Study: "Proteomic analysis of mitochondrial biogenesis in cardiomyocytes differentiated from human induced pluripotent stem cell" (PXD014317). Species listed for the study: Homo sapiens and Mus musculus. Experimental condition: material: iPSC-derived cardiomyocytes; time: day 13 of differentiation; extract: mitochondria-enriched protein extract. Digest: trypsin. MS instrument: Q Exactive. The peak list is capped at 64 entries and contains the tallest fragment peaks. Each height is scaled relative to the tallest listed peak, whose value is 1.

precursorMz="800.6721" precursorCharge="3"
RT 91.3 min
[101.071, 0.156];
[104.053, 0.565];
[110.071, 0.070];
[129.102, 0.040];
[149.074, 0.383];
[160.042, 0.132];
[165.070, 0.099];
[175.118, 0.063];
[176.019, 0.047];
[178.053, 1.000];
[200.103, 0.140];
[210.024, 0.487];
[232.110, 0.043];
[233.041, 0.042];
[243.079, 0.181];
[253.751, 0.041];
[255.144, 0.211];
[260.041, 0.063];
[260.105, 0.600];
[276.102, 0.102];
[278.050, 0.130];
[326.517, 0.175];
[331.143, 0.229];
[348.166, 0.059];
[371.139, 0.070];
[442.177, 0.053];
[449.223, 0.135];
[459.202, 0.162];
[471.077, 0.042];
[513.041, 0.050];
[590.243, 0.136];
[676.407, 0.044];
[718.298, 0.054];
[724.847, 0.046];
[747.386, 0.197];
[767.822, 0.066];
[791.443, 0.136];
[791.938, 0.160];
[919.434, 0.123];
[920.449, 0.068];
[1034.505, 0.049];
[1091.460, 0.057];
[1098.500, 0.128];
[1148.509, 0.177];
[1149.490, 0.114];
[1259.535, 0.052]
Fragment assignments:
ion	m/z
imm(Q)	101.071
imm(M)	104.053
imm(H)	110.071
internal-QA	200.103
a2	232.110
b2-NH3	243.079
y2	255.144
b2	260.105
internal-QM[Oxidation]	276.102
b3	331.143
b4-NH3	442.177
y4	449.223
b4	459.202
b5	590.243
b6	718.298
y8	747.386
y16-NH3(2+)	767.822
y10	919.434
y13	1148.509
y14-NH3	1259.535
Sequences that fit:
#1 MQAQMQMQM[Oxidation]QGGDGDGGALGHHV, probability 45%
#2 MQAQMQM[Oxidation]QMQGGDGDGGALGHHV, probability 45%
From protein: Septin-2 (SEPTIN2, Q15019)
Position in protein: 339-361
Taxon: Homo sapiens
Neutral mass: 2398.994 Da